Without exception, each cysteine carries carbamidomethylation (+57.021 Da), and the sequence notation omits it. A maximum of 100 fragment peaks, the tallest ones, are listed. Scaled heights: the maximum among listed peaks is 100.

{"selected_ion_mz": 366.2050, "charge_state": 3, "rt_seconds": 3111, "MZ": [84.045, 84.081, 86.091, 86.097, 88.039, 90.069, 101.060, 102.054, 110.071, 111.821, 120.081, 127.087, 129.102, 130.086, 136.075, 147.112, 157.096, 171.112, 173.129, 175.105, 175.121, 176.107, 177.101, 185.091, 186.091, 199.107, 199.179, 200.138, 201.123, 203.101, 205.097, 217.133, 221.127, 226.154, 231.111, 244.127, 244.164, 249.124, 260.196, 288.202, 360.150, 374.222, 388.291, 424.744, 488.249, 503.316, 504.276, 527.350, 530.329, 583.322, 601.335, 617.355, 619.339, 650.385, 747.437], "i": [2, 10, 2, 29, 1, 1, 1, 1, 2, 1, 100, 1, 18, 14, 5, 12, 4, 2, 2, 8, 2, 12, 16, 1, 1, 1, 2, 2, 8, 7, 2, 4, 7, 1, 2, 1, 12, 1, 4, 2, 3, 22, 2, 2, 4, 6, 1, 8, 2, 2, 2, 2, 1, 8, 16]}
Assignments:
147.112 y1
260.196 y2
388.291 y3
503.316 y4
650.385 y5
747.437 y6
374.222 y6++
424.744 y7++
249.124 b2
129.102 y1-H2O
130.086 y1-NH3
231.111 b2-H2O
221.127 a2
171.112 int(TP-CO)
185.091 int(TT-H2O)
199.107 int(TP)
203.101 int(TT)
244.127 int(DK)
488.249 int(PFDK)
504.276 int(FDKL)
601.335 int(PFDKL)
84.081 immonium K-NH3
86.097 immonium L/I
88.039 immonium D
120.081 immonium F
Putative peptide: FTTPFDKLK
Confidence in the match: very strong
Lower-ranked matches: none
PTMs: none; Calculated mass: 1095.5964 Da; Matched intensity: 71%; Backbone bonds with an ion: 7 of 8; Measured neutral mass: 1095.593 Da; Residues the ladder does not order: F1-T2

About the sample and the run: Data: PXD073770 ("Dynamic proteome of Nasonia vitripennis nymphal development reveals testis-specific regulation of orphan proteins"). The biological material was derived from Nasonia vitripennis. The protein sample was treated with trypsin for digestion. Analysis was carried out on Q Exactive HF.